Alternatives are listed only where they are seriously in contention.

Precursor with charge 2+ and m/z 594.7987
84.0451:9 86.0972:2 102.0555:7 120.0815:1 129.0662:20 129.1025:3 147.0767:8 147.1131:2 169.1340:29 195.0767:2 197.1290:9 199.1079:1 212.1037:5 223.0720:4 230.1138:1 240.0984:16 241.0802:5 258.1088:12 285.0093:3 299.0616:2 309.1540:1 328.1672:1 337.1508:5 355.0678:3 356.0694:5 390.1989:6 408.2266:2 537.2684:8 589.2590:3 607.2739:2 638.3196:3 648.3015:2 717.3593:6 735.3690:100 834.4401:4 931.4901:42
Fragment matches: 147.1131 is y(1) +K, 390.1989 is y(4) +GGE, 537.2684 is y(5) +F, 638.3196 is y(6) +T, 735.3690 is y(7) +P, 834.4401 is y(8) +V, 931.4901 is y(9) +P, 258.1088 is b(2) +EQ, 129.1025 is y(1)-H2O, 717.3593 is y(7)-H2O, 240.0984 is b(2)-H2O, 241.0802 is b(2)-NH3, 337.1508 is b(3)-H2O, 102.0555 is a(1), 230.1138 is a(2), 169.1340 is int PV-CO, 197.1290 is int PV, 199.1079 is int PT, 589.2590 is int PTFGGE, 84.0451 is immonium E-H2O, 120.0815 is immonium F
Sequence: EQPVPTFGGEK
Probability correct: 0.99
Precursor mass error: +0.5 ppm
Backbone bonds with an ion: 7 of 10
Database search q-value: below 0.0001
Residues whose order the peaks leave open: E1-Q2, G8-E10

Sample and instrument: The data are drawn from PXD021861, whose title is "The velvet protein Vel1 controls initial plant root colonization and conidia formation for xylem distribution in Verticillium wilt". The sample under study is from Verticillium dahliae JR2. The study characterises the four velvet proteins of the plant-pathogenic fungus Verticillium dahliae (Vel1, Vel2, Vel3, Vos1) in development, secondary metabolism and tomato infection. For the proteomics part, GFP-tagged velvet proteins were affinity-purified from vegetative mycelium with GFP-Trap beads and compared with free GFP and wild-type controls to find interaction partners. Proteins were cut into peptides with trypsin. Measurements were performed with Q Exactive HF as the instrument. These are deconvoluted peaks, so an ion of higher charge, the precursor included, can appear at its 1+ m/z.